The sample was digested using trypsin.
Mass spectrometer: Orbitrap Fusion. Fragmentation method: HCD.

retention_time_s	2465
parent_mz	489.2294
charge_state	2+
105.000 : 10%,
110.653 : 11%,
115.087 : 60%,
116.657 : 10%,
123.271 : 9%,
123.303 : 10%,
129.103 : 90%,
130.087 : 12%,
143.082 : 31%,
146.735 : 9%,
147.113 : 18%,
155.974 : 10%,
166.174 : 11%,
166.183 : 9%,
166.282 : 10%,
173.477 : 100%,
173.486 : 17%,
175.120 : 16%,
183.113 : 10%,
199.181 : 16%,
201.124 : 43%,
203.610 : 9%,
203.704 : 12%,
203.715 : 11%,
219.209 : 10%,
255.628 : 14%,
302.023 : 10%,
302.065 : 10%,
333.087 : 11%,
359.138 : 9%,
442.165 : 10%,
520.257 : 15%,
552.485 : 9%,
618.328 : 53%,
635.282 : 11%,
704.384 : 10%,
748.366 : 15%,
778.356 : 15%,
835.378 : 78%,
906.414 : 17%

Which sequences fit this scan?
AAGC[+57.0215]GDWIK, firm, 99%

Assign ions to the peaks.
115.087 a2, 129.103 y1-H2O, 130.087 y1-NH3, 143.082 b2, 147.113 y1, 333.087 int C[+57.0215]GD, 359.138 int GDW, 618.328 y5, 778.356 y6, 835.378 y7, 906.414 y8

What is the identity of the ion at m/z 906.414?
m/z 906.414 is due to y8, that is, the last 8 residues (AGCGDWIK), charge 1+.